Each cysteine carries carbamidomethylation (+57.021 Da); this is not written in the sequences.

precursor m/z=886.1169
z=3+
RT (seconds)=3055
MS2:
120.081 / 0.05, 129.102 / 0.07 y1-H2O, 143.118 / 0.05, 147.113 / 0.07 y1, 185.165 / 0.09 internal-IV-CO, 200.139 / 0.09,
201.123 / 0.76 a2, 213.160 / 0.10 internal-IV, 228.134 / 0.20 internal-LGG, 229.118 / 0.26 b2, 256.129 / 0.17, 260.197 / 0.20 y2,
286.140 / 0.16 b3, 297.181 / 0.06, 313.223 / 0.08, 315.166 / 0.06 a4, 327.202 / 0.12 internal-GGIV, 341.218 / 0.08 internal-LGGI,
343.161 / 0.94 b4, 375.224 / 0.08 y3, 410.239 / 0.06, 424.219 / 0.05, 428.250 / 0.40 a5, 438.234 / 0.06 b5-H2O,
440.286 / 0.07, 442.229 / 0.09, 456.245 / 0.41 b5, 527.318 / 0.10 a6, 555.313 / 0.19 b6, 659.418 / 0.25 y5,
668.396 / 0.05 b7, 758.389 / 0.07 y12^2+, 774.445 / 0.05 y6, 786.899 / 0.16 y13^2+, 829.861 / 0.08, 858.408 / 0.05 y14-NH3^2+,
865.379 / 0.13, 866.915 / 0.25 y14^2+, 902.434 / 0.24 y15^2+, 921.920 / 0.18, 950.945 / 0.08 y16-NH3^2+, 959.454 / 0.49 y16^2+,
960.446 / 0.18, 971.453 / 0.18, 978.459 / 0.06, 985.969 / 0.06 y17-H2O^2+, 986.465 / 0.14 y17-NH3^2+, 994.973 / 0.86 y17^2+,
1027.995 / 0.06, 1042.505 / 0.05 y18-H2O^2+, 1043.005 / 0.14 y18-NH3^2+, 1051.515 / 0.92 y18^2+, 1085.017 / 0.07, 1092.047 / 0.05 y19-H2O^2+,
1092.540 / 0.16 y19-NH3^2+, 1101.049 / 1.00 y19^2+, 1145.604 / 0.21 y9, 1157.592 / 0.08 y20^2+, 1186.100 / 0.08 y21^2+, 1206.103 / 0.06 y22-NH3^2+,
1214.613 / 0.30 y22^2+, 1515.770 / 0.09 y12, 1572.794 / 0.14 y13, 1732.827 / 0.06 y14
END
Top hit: DLGGIVLANACGPCIGQWDRKDIK (99%)
Mods: only the fixed ones
Formula: C114H186N34O35S2
Error: +1.0 ppm
Bond coverage: 17 of 23
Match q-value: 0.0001

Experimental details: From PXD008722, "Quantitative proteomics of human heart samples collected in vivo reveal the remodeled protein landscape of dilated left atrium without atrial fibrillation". The sample was sourced from Homo sapiens. Sample conditions: material: right atrium biopsy; clinical group: mitral valve regurgitation; fraction: 5. Digest: trypsin. Instrument used: Q Exactive. Fragmentation used: HCD.